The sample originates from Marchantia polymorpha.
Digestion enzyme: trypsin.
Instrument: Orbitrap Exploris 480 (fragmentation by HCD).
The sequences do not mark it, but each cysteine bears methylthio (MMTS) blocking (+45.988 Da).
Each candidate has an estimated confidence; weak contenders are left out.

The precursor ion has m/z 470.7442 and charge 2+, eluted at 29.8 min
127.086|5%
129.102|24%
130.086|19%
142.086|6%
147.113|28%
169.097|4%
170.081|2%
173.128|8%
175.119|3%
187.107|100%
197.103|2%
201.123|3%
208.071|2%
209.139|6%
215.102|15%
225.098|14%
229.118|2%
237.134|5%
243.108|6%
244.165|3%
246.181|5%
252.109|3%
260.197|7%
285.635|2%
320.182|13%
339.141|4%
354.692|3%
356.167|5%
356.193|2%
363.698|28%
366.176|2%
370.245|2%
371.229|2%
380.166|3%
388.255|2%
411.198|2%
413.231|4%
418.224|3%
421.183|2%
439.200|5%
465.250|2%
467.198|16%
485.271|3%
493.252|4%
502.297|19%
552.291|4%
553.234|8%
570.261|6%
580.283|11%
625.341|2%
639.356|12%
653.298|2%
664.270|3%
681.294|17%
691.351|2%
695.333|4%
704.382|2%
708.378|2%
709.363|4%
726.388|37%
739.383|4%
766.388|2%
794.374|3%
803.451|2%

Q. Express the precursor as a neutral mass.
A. 939.474 Da = 2 × (m/z − 1.00728).

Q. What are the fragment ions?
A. 187.107 a2, 726.388 y6, 147.113 y1, 363.698 y6++, 129.102 y1-H2O, 502.297 y4, 130.086 y1-NH3, 681.294 b6, 467.198 internal-SHNQ, 215.102 b2, 225.098 internal-SH, 320.182 y5++, 639.356 y5, 553.234 b5, 260.197 y2, 243.108 internal-NQ, 413.231 y7++, 493.252 internal-HNQI, 339.141 internal-SHN, 709.363 y6-NH3, 252.109 internal-HN, 664.270 b6-NH3, 485.271 y4-NH3, 354.692 y6-H2O++, 794.374 b7, 380.166 internal-HNQ, 356.193 internal-NQI, 653.298 a6, 388.255 y3, 197.103 internal-SH-CO, 371.229 y3-NH3, 370.245 y3-H2O, 708.378 y6-H2O, 766.388 a7, 421.183 b4-H2O

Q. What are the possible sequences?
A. DVSHNQIK 0.99